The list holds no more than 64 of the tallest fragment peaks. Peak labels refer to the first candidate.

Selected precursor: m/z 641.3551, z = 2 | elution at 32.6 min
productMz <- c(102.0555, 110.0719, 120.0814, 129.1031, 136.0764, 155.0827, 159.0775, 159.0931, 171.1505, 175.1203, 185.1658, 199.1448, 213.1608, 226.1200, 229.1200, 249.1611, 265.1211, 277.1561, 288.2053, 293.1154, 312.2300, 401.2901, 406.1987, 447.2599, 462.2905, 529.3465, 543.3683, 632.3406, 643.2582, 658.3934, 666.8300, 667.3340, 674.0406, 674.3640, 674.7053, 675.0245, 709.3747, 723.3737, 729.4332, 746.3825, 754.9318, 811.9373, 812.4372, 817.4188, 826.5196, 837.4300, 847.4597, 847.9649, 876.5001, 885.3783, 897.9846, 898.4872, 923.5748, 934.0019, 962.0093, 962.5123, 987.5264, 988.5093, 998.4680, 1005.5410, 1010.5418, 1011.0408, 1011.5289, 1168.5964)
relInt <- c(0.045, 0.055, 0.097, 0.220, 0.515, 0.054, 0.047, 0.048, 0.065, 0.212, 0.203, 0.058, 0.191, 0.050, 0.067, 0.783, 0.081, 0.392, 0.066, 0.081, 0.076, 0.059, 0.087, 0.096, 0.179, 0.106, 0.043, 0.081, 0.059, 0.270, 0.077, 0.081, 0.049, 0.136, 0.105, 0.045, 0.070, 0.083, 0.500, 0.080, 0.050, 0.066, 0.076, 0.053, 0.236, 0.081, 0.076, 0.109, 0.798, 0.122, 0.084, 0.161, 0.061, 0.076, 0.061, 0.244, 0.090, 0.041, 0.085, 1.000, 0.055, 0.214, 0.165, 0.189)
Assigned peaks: 175.1203 is y1 +R; 288.2053 is y2 +I; 401.2901 is y3 +L; 529.3465 is y4 +Q; 658.3934 is y5 +E; 729.4332 is y6 +A; 876.5001 is y7 +F; 1005.5410 is y8 +E; 1168.5964 is y9 +Y; 277.1561 is b2 +LY; 406.1987 is b3 +E; 987.5264 is y8-H2O; 988.5093 is y8-NH3; 249.1611 is a2; 632.3406 is precursor-H2O^2; 265.1211 is int YE-CO; 293.1154 is int YE; 102.0555 is Imm-E; 120.0814 is Imm-F; 136.0764 is Imm-Y
Top candidate: LYEFAEQLIR 90%
Mods: none; Chemical formula: C60H92N14O17; Precursor error: +14.9 ppm; Cleavages seen: 9 of 9; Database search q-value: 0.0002; Protein: Glutamine--tRNA ligase (glnS, A0A8S0VX68); Organism: Acididesulfobacillus acetoxydans; Measured neutral mass: 1280.696 Da
Likely interfering peptide: SASMHELELPPSVLAIAR/3 at m/z 641.02, with 159.0775 is b2; 543.3683 is y5; 643.2582 is b6; 826.5196 is y8; 885.3783 is b8; 923.5748 is y9; 998.4680 is b9

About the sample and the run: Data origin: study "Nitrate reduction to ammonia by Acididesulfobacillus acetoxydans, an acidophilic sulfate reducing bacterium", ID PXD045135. The sample under study is from Acididesulfobacillus acetoxydans. The sample: strain: DSM 29876; material: cells; medium: anoxic basal medium with glycerol and yeast extract; time: mid-exponential phase; treatment: nitrate as electron acceptor (20 mM nitrate). Peptides were generated by digestion with trypsin. Instrument: Orbitrap Exploris 480 (fragmentation by HCD).